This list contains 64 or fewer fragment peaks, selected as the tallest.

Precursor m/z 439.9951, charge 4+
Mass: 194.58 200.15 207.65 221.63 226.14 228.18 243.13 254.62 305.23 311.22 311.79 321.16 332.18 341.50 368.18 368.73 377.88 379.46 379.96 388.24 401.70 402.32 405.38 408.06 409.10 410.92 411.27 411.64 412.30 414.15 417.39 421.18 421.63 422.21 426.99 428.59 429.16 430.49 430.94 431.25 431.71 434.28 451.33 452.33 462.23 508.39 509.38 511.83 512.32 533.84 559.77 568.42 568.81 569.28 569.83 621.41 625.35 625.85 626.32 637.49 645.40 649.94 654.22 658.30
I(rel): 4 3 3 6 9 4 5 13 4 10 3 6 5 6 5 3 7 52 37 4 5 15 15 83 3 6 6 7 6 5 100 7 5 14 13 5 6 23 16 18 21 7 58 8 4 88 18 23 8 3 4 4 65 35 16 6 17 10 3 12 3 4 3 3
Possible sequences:
  [TMTpro]-HGDDHGVNLGK[TMTpro], 0.99
Molecular formula: C63[13C]14H123N19[15N]4O23; Theoretical neutral mass: 1755.9513 Da; Explained intensity: 36%; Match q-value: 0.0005; Neutral mass: 1755.951 Da; Residues whose order the peaks leave open: H1-V7
Labelled peaks: y1 +K[TMTpro] (451.33), y1(2+) (226.14), y2 +G (508.39), y2(2+) (254.62), y3(2+) +L (311.22), b7(2+) (511.83), b8(2+) +N (568.81), b8(3+) (379.96), b9(2+) +L (625.35), y1+i (452.33), y2+i (509.38)

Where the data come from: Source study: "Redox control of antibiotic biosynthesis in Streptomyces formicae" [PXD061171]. The sample was prepared from Streptomyces formicae. Experimental condition: material: whole-cell biomass; medium: SFM agar; time: 5 days growth. Enzymatic digestion was performed using trypsin. MS instrument: Orbitrap Eclipse | fragmentation: CID. Fragments were measured at unit resolution, so match them within 0.5 m/z.